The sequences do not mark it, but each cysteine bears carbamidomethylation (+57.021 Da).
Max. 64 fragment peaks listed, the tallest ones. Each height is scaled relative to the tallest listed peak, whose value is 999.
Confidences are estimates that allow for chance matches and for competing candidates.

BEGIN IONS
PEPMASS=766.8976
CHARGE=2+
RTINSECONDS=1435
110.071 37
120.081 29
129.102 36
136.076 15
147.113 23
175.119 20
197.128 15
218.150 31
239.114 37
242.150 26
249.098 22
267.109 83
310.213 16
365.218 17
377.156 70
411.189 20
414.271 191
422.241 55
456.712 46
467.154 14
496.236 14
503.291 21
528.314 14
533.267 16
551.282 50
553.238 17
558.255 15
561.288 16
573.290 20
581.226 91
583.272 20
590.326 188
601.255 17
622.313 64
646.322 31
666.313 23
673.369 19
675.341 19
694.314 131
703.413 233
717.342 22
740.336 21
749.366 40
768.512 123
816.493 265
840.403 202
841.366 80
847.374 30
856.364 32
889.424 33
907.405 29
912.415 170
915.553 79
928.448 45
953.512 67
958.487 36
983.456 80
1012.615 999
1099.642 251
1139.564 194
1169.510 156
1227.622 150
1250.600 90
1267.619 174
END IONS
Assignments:
ion	m/z
y1 +R	175.119
y4 +TIN	503.291
y5 +S	590.326
y6 +I	703.413
y7 +I	816.493
y8 +V	915.553
y9 +P	1012.615
y10 +S	1099.642
int. PVI	310.213
Leading candidate: SDSGSSPVIISTINR [almost certain, 99%]
Mods: none
Formula: C63H109N19O25
Monoisotopic mass: 1531.7842 Da
Explained intensity: 40%
Cleavages seen: 8 of 14
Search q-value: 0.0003
Looks chimeric with: HEQGEIFAAEGFAK [z=2] - y1 147.113, y2 218.150, b2 267.109, y3 365.218, y4 422.241, y5 551.282, b6 694.314, b8 912.415, y9 953.512, b9 983.456

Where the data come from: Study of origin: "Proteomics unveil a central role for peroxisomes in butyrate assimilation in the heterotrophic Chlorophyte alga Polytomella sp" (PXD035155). Taxon: Polytomella sp. SAG 198.80. Proteins were digested with trypsin. Spectra were acquired on Q Exactive HF.